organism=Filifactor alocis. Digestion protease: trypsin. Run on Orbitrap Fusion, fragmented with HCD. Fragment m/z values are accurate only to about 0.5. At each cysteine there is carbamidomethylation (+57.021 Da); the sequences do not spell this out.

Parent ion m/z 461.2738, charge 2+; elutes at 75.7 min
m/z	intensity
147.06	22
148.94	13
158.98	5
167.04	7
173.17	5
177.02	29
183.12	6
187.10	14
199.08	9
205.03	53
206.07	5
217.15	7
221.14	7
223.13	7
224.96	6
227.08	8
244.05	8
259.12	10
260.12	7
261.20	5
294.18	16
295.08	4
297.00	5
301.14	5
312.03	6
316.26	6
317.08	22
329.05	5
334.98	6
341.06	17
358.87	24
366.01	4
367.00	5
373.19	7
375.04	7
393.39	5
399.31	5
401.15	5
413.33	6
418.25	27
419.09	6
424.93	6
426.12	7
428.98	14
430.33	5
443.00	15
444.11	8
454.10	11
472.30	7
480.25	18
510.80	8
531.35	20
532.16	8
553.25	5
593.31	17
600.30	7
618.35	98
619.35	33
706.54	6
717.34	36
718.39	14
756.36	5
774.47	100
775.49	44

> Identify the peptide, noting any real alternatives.
FGVSLTGLK (99%)

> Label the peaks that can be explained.
147.06 -> y1, 260.12 -> y2, 317.08 -> y3, 418.25 -> y4, 531.35 -> y5, 618.35 -> y6, 717.34 -> y7, 774.47 -> y8, 205.03 -> b2, 600.30 -> y6-H2O, 756.36 -> y8-H2O, 187.10 -> b2-H2O, 373.19 -> b4-H2O, 177.02 -> a2, 419.09 -> y4 iso1, 532.16 -> y5 iso1, 619.35 -> y6 iso1, 718.39 -> y7 iso1

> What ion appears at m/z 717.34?
The annotation at m/z 717.34 is y7, which stands for the last 7 residues (VSLTGLK), charge 1+.

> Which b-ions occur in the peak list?
b2.

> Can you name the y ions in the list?
y1, y2, y3, y4, y5, y6, y7 and y8.

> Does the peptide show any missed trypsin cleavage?
No.